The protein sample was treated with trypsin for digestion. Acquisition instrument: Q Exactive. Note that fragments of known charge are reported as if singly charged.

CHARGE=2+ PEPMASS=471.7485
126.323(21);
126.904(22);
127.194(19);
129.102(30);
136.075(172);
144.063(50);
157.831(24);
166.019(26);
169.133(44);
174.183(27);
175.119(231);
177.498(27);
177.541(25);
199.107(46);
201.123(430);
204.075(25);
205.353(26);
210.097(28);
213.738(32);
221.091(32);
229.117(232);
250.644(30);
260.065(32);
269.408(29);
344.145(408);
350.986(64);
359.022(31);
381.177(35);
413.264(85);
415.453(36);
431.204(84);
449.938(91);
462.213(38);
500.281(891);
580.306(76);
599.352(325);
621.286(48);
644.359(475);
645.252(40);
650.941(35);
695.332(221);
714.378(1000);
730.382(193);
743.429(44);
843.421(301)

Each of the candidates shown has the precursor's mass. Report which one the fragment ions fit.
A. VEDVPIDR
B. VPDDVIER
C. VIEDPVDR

A fits best. b and y ions matched in the spectrum: 8 for A, 2 for B and 2 for C.

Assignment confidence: 0.99
Assignments: 175.119 = y_1, 500.281 = y_4, 250.644 = y_4 2+, 599.352 = y_5, 714.378 = y_6, 843.421 = y_7, 229.117 = b_2, 344.145 = b_3, 201.123 = a_2